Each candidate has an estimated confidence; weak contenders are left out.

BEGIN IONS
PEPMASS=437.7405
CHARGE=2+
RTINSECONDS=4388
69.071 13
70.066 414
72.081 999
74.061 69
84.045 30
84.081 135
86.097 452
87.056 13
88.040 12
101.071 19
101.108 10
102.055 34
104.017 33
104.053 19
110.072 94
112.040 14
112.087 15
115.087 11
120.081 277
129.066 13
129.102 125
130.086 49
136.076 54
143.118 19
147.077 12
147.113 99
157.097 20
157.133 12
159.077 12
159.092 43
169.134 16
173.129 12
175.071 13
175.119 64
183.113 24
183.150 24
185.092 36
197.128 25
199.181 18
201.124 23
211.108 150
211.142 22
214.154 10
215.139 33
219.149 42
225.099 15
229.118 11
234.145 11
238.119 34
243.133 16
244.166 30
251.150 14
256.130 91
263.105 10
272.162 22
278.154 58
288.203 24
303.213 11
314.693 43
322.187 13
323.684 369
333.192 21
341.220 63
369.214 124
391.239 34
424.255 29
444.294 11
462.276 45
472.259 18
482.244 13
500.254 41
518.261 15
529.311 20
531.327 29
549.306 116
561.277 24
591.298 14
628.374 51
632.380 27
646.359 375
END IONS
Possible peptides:
1. [Acetyl]-SVPSALMK - confident
Molecular formula: C38H67N9O12S; Precursor mass error: +3.9 ppm; Cleavages seen: 6 of 7; Organism: Homo sapiens; Neutral mass: 873.466 Da
Assignments:
70.066 → imm(P)
72.081 → imm(V)
84.081 → imm(K-NH3)
86.097 → imm(L/I)
101.108 → imm(K)
102.055 → a1
104.053 → imm(M)
129.102 → y1-H2O
130.086 → y1-NH3
147.113 → y1
157.097 → PS-CO internal
159.077 → SA internal
169.134 → VP-CO internal
185.092 → PS internal
197.128 → VP internal
201.124 → a2
211.108 → b2-H2O
229.118 → b2
238.119 → PSA-H2O internal
256.130 → PSA internal
272.162 → SAL internal
278.154 → y2
323.684 → y6(2+)
369.214 → PSAL internal
391.239 → y3
462.276 → y4
500.254 → PSALM internal
549.306 → y5
646.359 → y6

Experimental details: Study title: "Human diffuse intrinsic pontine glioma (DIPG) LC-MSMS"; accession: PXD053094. The analysed material came from Homo sapiens. Experimental condition: material: anti-Flag immunoprecipitate from whole-cell lysate; extract: Flag affinity pull-down, SDS-PAGE gel bands. Proteins were proteolysed with trypsin. The instrument was Q Exactive HF, and the fragmentation method was HCD.